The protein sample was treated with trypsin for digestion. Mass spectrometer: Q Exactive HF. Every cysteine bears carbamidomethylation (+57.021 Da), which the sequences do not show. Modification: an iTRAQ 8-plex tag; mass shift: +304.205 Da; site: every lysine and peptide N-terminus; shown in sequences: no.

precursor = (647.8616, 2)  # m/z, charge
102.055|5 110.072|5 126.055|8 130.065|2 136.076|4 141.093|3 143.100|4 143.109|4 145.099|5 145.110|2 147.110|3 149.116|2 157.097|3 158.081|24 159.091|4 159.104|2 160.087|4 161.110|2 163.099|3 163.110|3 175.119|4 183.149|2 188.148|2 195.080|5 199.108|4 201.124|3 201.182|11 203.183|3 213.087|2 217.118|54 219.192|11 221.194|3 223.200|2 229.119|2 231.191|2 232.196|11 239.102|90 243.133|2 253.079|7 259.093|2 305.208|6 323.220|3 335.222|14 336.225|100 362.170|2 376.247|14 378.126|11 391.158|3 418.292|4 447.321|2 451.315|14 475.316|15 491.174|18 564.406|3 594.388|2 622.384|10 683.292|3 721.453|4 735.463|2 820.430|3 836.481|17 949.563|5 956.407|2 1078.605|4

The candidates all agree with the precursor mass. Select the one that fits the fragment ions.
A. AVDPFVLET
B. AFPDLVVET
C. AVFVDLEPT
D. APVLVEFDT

Candidate C: AVFVDLEPT. Count of matched b and y ions: 2 for A, 1 for B, 8 for C and 1 for D.

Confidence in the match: secure
Explained peaks: y1-H2O (102.06), y2-H2O (199.11), y2 (217.12), int FVD (362.17), b1 (376.25), a2 (447.32), b2 (475.32), a3 (594.39), b3 (622.38), b4 (721.45), b5 (836.48), b6 (949.56), b7 (1078.61)